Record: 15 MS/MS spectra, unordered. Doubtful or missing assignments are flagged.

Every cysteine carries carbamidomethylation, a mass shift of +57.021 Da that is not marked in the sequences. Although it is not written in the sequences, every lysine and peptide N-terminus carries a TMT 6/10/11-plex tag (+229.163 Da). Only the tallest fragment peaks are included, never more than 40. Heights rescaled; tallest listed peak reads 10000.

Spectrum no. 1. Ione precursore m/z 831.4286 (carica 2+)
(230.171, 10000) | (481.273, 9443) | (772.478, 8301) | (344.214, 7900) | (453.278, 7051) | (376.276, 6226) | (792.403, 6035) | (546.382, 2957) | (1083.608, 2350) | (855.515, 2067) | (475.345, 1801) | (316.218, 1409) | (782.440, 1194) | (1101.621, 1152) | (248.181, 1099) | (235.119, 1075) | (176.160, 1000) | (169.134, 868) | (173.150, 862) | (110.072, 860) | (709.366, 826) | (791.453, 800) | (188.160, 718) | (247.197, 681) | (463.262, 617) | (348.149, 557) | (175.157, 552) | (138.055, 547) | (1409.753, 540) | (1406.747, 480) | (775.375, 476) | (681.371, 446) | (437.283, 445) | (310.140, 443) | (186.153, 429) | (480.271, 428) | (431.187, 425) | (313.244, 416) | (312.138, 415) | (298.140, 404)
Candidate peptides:
1) NHPMT(+79.97)PEAVK [0.99]
Labelled peaks: H immonium = 110.072, intact tag = 230.171, internal-HP = 235.119, internal-PEA = 298.140, a(1) = 316.218, b(1) = 344.214, y(1) = 376.276, a(2) = 453.278, b(2)-18 = 463.262, y(2) = 475.345, b(2) = 481.273, y(3) = 546.382, a(4) = 681.371, b(4) = 709.366, y(5) = 772.478, prec-98^2+ = 782.440, b(5)-98 = 792.403, y(6)-98 = 855.515, y(8)-98 = 1083.608

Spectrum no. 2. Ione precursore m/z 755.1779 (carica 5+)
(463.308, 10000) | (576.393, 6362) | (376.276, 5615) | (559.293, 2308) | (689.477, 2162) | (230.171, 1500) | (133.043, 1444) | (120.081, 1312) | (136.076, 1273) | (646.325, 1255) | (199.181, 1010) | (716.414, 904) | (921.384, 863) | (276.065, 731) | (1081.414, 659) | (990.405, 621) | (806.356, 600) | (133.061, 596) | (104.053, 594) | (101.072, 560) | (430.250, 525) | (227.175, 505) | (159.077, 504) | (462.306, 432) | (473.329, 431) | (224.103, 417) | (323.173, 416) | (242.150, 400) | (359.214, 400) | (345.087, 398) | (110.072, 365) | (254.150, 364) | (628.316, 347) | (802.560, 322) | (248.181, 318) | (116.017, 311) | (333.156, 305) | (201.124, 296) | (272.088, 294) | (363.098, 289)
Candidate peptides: not identified

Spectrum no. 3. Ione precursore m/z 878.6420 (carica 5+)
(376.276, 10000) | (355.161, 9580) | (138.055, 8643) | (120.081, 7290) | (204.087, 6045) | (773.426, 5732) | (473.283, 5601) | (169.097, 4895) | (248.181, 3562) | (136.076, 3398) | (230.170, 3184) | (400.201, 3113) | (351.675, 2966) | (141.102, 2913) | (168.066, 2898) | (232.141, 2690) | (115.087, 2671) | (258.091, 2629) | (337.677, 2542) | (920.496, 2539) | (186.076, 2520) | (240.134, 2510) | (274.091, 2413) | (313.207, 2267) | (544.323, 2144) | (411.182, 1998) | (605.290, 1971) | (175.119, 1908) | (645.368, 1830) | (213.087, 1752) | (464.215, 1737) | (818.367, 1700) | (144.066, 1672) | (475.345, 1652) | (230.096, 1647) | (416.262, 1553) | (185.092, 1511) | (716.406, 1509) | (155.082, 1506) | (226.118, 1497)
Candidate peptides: not identified

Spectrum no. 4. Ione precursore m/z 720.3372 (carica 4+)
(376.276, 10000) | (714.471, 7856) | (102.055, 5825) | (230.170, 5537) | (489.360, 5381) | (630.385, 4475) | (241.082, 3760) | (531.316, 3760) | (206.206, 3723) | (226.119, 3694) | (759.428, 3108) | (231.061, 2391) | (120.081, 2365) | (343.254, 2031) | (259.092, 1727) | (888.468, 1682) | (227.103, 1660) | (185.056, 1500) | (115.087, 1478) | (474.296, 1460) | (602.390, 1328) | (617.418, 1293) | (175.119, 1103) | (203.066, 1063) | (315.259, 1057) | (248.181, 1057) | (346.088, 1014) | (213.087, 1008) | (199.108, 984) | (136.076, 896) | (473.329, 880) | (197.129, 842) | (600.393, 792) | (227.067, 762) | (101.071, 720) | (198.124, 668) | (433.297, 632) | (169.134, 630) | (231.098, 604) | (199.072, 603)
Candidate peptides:
1) IMGVEEEDDDDDDDDNLPQLK [0.99]
Labelled peaks: Q immonium = 101.071, E immonium = 102.055, internal-PQ-28 = 198.124, internal-DD-28 = 203.066, internal-PQ = 226.119, intact tag = 230.170, internal-DD = 231.061, internal-EE-28 = 231.098, internal-EE-18 = 241.082, internal-EE = 259.092, a(1) = 315.259, b(1) = 343.254, internal-DDD = 346.088, y(1) = 376.276, b(2) = 474.296, y(2) = 489.360, b(3) = 531.316, y(3)-17 = 600.393, a(4) = 602.390, y(3) = 617.418, b(4) = 630.385, y(4) = 714.471, b(5) = 759.428, b(6) = 888.468

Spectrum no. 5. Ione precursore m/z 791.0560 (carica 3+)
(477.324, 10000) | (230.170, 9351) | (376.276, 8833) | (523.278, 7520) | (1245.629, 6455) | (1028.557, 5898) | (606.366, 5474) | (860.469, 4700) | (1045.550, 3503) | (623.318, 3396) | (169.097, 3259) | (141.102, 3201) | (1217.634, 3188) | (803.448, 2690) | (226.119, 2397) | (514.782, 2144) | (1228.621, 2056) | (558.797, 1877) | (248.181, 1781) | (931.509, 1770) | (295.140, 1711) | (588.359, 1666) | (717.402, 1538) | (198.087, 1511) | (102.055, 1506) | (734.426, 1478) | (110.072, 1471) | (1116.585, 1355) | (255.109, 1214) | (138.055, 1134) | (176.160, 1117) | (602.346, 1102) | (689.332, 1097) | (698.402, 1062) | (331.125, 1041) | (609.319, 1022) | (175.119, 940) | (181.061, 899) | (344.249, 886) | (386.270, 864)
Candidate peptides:
1) RSELSQDAEPAGS(+79.97)QETK [0.99]
Labelled peaks: E immonium = 102.055, internal-PA-28 = 141.102, internal-PA = 169.097, internal-PAG = 226.119, intact tag = 230.170, internal-SQD = 331.125, y(1) = 376.276, b(1) = 386.270, y(2) = 477.324, b(7)^2+ = 523.278, b(8)^2+ = 558.797, y(3)-18 = 588.359, b(3) = 602.346, y(3) = 606.366, b(9)^2+ = 623.318, b(4)-17 = 698.402, y(4)-17 = 717.402, y(4) = 734.426, y(5)-98 = 803.448, y(6)-98 = 860.469, y(7)-98 = 931.509, b(7) = 1045.550, b(8) = 1116.585, a(9) = 1217.634, b(9) = 1245.629

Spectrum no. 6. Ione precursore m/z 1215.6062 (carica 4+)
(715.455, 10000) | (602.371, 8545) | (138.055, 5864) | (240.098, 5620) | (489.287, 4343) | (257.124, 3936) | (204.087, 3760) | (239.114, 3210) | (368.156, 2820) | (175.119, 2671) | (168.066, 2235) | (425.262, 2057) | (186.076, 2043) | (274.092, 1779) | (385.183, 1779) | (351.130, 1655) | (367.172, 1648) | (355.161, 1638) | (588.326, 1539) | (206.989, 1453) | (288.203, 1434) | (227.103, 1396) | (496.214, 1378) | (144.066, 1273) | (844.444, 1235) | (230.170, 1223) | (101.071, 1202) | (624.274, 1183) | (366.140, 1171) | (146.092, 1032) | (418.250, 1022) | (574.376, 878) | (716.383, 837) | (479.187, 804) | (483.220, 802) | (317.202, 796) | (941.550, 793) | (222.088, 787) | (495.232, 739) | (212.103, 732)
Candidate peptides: unidentified

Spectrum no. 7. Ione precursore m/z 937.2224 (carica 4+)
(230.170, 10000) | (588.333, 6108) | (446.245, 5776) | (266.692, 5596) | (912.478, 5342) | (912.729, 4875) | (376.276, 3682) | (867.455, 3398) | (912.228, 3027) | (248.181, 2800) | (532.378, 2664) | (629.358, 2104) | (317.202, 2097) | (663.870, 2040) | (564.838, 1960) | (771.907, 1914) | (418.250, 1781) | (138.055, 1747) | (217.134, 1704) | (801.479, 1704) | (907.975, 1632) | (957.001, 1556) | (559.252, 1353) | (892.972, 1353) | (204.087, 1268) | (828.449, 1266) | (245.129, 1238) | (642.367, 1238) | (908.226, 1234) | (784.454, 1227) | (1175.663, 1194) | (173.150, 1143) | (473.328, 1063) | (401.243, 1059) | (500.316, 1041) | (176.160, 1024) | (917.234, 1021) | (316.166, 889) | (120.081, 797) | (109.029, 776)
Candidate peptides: unassigned

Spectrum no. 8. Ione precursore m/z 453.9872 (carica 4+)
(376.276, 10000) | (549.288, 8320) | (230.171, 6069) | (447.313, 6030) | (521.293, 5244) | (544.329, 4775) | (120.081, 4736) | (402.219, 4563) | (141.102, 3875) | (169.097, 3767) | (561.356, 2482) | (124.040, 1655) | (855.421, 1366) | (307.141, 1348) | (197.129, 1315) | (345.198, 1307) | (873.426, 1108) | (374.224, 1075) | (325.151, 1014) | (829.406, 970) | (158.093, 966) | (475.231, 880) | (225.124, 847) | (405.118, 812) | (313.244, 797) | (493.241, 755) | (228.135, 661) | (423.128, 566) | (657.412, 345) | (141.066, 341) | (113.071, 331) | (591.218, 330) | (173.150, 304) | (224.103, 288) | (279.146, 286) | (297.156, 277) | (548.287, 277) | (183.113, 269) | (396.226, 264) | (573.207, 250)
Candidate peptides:
1) DGFPSGT(+79.97)PALNAK [0.65]
2) DGFPS(+79.97)GTPALNAK [0.30]
The peaks do not settle the modification site.
Labelled peaks for the leading candidate: F immonium = 120.081, internal-PA-28 = 141.102, internal-PA = 169.097, internal-LN = 228.135, intact tag = 230.171, b(1) = 345.198, a(2) = 374.224, y(1) = 376.276, internal-PALN = 396.226, b(2) = 402.219, internal-PSGT(+79.97) = 423.128, y(2) = 447.313, a(3) = 521.293, y(3)-17 = 544.329, b(3) = 549.288, y(3) = 561.356, internal-PSGT(+79.97)PA = 591.218, y(4)-17 = 657.412, b(7)-98 = 873.426

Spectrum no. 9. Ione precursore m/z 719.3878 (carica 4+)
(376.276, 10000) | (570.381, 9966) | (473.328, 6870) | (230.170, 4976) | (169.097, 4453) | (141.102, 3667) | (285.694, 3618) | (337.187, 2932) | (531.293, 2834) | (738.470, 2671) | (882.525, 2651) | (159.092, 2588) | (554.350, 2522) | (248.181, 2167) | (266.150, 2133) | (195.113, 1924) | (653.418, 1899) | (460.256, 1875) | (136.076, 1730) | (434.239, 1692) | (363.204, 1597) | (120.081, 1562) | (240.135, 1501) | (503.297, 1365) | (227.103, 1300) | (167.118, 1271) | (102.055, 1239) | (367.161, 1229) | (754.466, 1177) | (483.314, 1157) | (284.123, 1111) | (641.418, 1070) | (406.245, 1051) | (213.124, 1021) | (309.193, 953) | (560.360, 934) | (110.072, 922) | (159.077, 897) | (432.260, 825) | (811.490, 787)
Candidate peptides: no reliable match

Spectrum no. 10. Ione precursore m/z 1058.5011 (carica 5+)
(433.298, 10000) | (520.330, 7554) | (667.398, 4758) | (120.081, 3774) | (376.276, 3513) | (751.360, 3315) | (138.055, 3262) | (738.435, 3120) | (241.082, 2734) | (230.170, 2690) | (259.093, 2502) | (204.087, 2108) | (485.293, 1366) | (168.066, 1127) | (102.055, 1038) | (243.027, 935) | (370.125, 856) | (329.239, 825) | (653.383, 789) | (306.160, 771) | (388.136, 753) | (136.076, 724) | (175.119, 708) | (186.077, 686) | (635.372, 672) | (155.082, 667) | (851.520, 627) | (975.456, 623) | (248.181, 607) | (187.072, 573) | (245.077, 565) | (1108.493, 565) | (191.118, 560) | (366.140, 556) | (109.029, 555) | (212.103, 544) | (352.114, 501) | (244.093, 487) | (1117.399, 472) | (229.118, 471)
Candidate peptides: no confident match

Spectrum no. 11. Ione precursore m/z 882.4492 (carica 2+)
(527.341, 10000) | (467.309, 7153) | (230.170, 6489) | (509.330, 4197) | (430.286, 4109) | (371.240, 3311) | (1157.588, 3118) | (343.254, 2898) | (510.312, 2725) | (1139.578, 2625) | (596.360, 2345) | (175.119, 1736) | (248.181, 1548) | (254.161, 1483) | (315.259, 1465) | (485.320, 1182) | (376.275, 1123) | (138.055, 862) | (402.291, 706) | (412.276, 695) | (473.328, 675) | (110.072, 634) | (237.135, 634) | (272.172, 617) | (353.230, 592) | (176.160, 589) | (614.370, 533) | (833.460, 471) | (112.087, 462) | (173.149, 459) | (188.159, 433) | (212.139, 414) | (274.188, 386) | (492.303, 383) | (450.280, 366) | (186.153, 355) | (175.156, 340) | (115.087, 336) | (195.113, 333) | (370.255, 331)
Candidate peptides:
1) LS(+79.97)PSPTTEDPRVR [0.90]
Labelled peaks: R-17 immonium = 112.087, y(1) = 175.119, intact tag = 230.170, internal-PR = 254.161, y(2) = 274.188, a(1) = 315.259, b(1) = 343.254, internal-PRV = 353.230, b(2)-98 = 412.276, y(3) = 430.286, b(3)-98 = 509.330, y(4)-17 = 510.312, y(4) = 527.341, b(4)-98 = 596.360, prec-98^2+ = 833.460, b(9)-98 = 1139.578, y(10) = 1157.588

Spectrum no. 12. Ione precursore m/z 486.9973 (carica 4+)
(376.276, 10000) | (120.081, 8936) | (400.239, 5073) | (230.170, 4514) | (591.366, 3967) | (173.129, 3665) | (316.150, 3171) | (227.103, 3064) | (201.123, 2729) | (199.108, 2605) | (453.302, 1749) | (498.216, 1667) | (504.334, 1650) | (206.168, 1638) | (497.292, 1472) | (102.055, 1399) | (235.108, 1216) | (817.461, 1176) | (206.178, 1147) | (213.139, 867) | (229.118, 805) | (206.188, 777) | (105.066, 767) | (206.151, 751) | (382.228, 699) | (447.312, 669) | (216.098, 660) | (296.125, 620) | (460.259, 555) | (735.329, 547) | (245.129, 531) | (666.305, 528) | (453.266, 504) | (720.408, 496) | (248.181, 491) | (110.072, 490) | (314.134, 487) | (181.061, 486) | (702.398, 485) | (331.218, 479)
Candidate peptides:
1) TS(+79.97)PASLDFPESQK [0.98]
Labelled peaks: E immonium = 102.055, F immonium = 120.081, internal-SL-28 = 173.129, internal-PE-28 = 199.108, internal-SL = 201.123, internal-SQ = 216.098, internal-PE = 227.103, internal-LD = 229.118, intact tag = 230.170, internal-FP = 245.129, internal-PES-18 = 296.125, internal-PES = 314.134, internal-SLD = 316.150, b(1) = 331.218, y(1) = 376.276, b(2)-98 = 400.239, b(3)-98 = 497.292, b(2) = 498.216, y(2) = 504.334, y(3) = 591.366, b(4) = 666.305, y(4)-18 = 702.398, y(4) = 720.408, b(5)-18 = 735.329, y(5) = 817.461

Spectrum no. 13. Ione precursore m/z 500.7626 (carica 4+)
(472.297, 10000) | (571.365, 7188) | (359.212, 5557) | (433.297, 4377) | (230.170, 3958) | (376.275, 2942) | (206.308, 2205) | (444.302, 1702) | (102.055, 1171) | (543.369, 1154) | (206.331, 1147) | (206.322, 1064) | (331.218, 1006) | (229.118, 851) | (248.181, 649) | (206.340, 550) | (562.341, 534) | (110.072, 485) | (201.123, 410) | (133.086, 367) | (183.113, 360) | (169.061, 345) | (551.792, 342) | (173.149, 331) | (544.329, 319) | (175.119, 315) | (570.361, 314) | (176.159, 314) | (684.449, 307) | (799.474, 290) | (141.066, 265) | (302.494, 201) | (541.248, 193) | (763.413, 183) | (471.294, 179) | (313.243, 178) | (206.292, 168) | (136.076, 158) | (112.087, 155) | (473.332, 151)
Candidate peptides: no reliable match

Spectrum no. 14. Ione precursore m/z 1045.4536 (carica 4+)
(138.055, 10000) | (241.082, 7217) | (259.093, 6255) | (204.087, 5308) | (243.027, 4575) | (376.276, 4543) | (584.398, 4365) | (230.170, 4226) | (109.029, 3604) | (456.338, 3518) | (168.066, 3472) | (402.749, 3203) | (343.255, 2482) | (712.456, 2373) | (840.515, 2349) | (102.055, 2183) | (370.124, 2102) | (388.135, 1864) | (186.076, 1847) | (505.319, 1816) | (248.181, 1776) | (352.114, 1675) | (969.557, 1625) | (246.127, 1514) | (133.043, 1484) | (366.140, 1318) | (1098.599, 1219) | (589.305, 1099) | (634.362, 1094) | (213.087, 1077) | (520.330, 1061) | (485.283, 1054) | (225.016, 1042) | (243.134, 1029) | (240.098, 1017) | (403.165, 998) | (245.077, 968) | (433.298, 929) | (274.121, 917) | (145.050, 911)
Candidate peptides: unidentified

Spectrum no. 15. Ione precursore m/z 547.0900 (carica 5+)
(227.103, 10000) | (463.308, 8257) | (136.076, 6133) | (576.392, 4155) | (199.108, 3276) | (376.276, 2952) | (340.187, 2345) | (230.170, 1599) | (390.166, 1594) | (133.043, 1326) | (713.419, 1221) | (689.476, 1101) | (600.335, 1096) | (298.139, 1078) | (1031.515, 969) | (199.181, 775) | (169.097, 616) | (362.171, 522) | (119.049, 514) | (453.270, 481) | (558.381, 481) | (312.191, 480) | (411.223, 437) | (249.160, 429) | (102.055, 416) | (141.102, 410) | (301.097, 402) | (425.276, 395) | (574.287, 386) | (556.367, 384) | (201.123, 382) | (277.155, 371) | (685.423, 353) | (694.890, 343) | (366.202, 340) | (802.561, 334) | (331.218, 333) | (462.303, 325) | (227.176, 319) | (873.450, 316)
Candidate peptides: none found

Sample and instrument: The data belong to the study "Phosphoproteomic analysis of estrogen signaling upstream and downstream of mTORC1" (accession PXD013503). The origin of the sample is Homo sapiens. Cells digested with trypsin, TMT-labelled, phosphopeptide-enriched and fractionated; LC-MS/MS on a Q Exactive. The mass spectrometer used for acquisition was Q Exactive.